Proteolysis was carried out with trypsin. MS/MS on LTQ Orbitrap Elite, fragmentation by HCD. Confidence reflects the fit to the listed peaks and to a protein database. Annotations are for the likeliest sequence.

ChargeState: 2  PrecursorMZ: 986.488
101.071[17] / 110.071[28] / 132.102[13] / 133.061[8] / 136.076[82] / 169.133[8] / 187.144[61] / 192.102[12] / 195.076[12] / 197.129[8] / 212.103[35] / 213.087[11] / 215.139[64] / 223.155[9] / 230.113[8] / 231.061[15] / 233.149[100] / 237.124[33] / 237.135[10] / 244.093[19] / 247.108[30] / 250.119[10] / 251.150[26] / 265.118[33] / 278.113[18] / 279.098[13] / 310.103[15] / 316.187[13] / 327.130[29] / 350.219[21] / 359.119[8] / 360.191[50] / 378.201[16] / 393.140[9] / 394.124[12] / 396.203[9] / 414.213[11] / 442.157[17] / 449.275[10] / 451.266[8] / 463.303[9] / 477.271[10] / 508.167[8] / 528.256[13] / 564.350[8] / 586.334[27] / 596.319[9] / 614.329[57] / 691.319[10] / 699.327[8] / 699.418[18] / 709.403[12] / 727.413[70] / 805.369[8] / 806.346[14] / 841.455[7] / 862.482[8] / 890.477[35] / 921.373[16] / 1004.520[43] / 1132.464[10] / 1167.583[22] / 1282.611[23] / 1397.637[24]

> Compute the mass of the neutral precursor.
Applying (m/z − 1.00728) × 2 yields 1970.961 Da.

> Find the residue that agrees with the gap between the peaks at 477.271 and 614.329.
The step is 137.058; histidine (H) has residue mass 137.059 and matches it.

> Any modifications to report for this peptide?
None.

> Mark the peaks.
132.102 y1; 233.149 y2; 265.118 b2; 378.201 b3; 477.271 b4; 614.329 b5; 727.413 b6; 890.477 b7; 1004.520 b8; 1167.583 b9; 1282.611 b10; 1397.637 b11; 699.327 b11^2; 215.139 y2-18; 247.108 b2-18; 360.191 b3-18; 596.319 b5-18; 709.403 b6-18; 805.369 b13-17^2; 237.124 a2; 449.275 a4; 586.334 a5; 699.418 a6; 862.482 a7; 212.103 int. QT-18; 223.155 int. HL-28; 230.113 int. QT; 231.061 int. DD; 237.135 int. VH; 244.093 int. DQ; 250.119 int. YN-28; 251.150 int. HL; 278.113 int. YN; 279.098 int. YD; 316.187 int. TIT; 350.219 int. LVH; 359.119 int. DDQ; 393.140 int. NYD; 394.124 int. YDD; 414.213 int. HLY; 451.266 int. TLVH; 463.303 int. LVHL; 508.167 int. NYDD; 528.256 int. HLYN; 101.071 imm(Q); 110.071 imm(H); 136.076 imm(Y)

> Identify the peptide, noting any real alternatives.
YTLVHLYNYDDQTITL
Confidence: almost certain

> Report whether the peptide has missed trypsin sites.
None were missed.

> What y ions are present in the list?
y1 and y2.

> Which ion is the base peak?
m/z 233.149 = y2; the last 2 residues (TL), charge 1+.